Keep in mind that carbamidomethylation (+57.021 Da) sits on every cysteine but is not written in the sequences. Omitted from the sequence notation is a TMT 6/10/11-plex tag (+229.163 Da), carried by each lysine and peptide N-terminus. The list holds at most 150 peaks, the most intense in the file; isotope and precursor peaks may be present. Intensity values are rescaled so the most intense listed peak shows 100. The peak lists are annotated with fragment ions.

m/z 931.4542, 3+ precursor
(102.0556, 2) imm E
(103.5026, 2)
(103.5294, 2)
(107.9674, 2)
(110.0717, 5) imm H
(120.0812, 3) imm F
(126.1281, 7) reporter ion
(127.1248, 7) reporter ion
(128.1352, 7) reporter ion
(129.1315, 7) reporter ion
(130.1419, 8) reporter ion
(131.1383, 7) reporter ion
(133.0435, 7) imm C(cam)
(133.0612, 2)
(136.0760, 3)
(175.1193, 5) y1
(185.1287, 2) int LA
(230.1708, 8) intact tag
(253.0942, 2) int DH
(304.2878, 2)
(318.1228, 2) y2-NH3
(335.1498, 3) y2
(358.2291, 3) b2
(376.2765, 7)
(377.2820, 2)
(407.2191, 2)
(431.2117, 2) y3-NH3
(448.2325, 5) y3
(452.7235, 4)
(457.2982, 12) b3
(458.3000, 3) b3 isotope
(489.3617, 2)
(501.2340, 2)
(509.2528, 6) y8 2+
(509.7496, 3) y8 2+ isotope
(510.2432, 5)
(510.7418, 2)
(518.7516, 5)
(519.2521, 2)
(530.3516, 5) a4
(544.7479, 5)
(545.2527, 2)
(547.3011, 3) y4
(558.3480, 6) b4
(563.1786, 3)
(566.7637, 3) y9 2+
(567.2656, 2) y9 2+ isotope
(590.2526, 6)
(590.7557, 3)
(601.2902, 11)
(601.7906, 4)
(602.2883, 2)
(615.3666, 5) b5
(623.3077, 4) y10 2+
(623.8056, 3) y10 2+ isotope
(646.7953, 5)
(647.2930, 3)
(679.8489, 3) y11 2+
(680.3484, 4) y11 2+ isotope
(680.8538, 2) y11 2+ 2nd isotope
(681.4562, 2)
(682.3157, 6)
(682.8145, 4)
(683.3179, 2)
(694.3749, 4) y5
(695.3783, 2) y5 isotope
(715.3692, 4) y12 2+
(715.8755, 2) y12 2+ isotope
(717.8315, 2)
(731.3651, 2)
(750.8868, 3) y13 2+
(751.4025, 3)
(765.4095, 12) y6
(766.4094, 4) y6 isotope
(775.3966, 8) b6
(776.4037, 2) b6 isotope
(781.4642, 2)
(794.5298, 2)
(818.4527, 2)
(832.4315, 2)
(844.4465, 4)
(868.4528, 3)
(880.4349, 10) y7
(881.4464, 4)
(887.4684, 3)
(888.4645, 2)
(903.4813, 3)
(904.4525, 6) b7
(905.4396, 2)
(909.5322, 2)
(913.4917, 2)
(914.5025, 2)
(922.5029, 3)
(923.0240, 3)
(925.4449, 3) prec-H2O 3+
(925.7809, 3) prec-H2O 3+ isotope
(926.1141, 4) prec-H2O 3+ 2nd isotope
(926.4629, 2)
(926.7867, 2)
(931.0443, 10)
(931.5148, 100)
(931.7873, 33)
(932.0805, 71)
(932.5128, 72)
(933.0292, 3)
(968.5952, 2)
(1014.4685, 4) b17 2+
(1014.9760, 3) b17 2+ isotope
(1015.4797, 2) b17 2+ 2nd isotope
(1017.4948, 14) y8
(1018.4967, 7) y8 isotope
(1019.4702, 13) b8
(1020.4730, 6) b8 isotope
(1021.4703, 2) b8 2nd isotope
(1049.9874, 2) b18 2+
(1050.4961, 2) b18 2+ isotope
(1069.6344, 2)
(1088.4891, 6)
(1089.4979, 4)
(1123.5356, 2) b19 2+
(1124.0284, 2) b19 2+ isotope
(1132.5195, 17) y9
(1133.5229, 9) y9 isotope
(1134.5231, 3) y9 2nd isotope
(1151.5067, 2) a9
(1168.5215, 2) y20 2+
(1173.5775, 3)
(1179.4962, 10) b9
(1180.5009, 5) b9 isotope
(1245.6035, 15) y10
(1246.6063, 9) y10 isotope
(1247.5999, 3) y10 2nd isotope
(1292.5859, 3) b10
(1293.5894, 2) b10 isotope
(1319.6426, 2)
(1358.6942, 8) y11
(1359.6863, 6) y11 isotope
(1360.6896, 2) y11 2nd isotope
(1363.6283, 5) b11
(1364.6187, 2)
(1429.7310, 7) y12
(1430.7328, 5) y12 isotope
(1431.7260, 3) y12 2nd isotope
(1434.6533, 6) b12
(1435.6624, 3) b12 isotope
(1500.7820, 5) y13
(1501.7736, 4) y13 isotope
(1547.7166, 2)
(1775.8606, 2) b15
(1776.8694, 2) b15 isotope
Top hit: GAVTGCEDCLAALLDHDAFVLCR
Reliability: 0.99
Calculated monoisotopic mass: 2791.3294 Da
Share of listed intensity explained: 47%
Backbone bonds with an ion: 21 of 22
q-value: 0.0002
Residues the ladder does not order: G1-A2

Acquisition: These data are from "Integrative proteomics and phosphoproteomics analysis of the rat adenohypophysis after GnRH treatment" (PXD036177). Origin (species): Rattus norvegicus. Sample details: material: adenohypophysis; multiplexed conditions: negative control and GnRH (gonadorelin) treated. Cleavage enzyme: trypsin. Fragmentation by HCD; spectra measured on Q Exactive HF.